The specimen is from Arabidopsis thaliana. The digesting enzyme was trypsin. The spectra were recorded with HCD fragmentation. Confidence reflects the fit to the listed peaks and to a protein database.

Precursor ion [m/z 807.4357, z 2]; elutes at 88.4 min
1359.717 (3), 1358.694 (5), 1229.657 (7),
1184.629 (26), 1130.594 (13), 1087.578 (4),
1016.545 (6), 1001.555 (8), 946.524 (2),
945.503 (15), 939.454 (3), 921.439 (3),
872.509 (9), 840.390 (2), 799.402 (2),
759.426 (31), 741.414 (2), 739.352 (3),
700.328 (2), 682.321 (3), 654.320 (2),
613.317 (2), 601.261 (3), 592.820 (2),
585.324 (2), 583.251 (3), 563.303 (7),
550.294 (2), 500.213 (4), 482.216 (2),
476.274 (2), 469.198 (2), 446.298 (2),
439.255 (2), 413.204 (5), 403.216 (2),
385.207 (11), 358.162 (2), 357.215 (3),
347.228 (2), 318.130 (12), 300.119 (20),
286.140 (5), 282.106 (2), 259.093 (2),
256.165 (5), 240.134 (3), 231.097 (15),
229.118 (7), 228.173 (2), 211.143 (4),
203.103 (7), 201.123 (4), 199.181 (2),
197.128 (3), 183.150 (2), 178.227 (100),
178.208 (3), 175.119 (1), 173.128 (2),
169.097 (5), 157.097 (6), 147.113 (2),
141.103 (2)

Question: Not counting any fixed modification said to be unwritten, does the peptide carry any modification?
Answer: Negative.

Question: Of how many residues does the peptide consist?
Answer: Its length is 15 residues.

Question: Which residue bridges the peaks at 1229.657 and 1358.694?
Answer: The gap comes to 129.037. The residue that fits is glutamate (E), residue mass 129.043.

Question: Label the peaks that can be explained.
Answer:
147.113: y1+
157.097: b2+
228.173: a3+
256.165: b3+
286.140: int GVE
347.228: y3+
357.215: a4+
358.162: int EVE
385.207: b4+
413.204: int PVSE
439.255: int ELPV
476.274: y4+
563.303: y5+
585.324: a6+
613.317: b6+
741.414: y7-H2O+
759.426: y7+
872.509: y8+
1001.555: y9+
1130.594: y10+
1229.657: y11+
1358.694: y12+

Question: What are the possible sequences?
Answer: VGVEVEELPVSESLK, probability 0.99